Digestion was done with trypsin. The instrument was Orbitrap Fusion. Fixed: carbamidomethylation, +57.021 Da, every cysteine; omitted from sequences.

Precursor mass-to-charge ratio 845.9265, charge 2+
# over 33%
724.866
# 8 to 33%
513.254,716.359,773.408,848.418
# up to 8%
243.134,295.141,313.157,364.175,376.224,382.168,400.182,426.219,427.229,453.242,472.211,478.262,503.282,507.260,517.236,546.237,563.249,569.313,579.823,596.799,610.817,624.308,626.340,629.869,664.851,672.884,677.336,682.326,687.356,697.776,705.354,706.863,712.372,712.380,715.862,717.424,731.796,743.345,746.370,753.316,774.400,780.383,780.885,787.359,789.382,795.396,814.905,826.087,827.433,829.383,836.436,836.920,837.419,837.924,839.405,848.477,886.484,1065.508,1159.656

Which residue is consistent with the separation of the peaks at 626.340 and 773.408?
gap=147.068; residue=phenylalanine (F); residue mass=147.068

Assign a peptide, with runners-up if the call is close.
LEPNTSYLFISNHR
Assignment confidence: 0.99

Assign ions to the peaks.
724.866 -> y12^2+, 716.359 -> y12-NH3^2+, 773.408 -> y6, 513.254 -> y4, 715.862 -> y12-H2O^2+, 626.340 -> y5, 886.484 -> y7, 780.885 -> y13-NH3^2+, 789.382 -> y13^2+, 837.924 -> precursor-NH3^2+ M+1, 610.817 -> y10-NH3^2+, 837.419 -> precursor-NH3^2+, 787.359 -> b7-H2O, 836.920 -> precursor-H2O^2+, 1065.508 -> b9, 563.249 -> PNTSY internal, 624.308 -> b6-H2O, 780.383 -> y13-H2O^2+, 243.134 -> b2, 426.219 -> y3, 400.182 -> PNTS internal

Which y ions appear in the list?
y3, y4, y5, y6, y7, y12 and y13.

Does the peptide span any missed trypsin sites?
It has none.